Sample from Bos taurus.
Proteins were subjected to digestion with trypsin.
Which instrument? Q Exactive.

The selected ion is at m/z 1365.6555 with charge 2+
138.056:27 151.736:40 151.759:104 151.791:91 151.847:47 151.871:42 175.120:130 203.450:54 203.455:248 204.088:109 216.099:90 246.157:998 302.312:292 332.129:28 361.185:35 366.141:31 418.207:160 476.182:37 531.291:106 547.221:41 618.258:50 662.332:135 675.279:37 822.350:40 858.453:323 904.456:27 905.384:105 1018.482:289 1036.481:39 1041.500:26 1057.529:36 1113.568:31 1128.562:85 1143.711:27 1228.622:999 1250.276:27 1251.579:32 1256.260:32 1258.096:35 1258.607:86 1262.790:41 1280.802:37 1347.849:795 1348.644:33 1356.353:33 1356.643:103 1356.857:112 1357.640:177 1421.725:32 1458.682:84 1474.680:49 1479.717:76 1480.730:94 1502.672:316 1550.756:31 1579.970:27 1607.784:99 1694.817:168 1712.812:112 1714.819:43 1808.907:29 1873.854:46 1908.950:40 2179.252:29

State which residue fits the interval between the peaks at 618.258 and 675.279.
The distance between the peaks is 57.021, which fits the residue mass of glycine (G), 57.021.

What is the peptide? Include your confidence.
{"SQMEAAGFTISGANHPIC(+57.02)PVMLGDAR": "very high"}

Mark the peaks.
y1 (175.120), y2 (246.157), y3 (361.185), y4 (418.207), y5 (531.291), y6 (662.332), y8 (858.453), y9 (1018.482), y11 (1228.622), y13 (1479.717), y14 (1550.756), y15 (1607.784), y16 (1694.817), y17^2 (904.456), y18 (1908.950), y24^2 (1258.096), b2 (216.099), b4 (476.182), b5 (547.221), b6 (618.258), b7 (675.279), b8 (822.350), b10 (1036.481), b13 (1251.579), b15 (1502.672), b17 (1712.812), y10-18 (1113.568), y12-17 (1348.644), b9-18 (905.384), a15 (1474.680), prec-18^2 (1356.643), internal MEA (332.129), y24^2 M+1 (1258.607), y13 M+1 (1480.730)